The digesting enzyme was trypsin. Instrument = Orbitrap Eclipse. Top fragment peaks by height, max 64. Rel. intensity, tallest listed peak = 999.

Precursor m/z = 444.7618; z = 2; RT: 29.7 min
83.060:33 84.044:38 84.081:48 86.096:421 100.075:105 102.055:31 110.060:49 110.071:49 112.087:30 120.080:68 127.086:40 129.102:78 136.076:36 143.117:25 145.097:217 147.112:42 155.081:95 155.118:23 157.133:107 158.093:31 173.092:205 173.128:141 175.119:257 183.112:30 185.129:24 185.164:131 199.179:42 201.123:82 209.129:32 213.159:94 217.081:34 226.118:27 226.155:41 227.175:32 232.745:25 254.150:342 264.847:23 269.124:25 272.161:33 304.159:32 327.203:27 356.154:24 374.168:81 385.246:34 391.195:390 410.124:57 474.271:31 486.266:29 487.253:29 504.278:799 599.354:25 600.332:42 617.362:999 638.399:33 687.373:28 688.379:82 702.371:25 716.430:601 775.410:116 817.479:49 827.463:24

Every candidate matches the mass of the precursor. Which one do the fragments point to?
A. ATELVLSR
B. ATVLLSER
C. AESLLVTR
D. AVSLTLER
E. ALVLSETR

The answer is B. Looking at matched b and y ions, we get 4 for A, 10 for B, 2 for C, 3 for D and 3 for E.

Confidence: 0.99
Ion assignments:
84.044 E-H2O immonium
86.096 L/I immonium
102.055 E immonium
112.087 R-NH3 immonium
145.097 a2
155.081 b2-H2O
158.093 y1-NH3
173.092 b2
173.128 TV-CO internal
175.119 y1
183.112 TV-H2O internal
185.164 VL-CO internal
199.179 LL-CO internal
201.123 TV internal
213.159 VL internal
217.081 SE internal
227.175 LL internal
254.150 b3-H2O
272.161 b3
304.159 y2
374.168 y3-NH3
385.246 b4
391.195 y3
486.266 y4-H2O
487.253 y4-NH3
504.278 y4
599.354 y5-H2O
600.332 y5-NH3
617.362 y5
716.430 y6
817.479 y7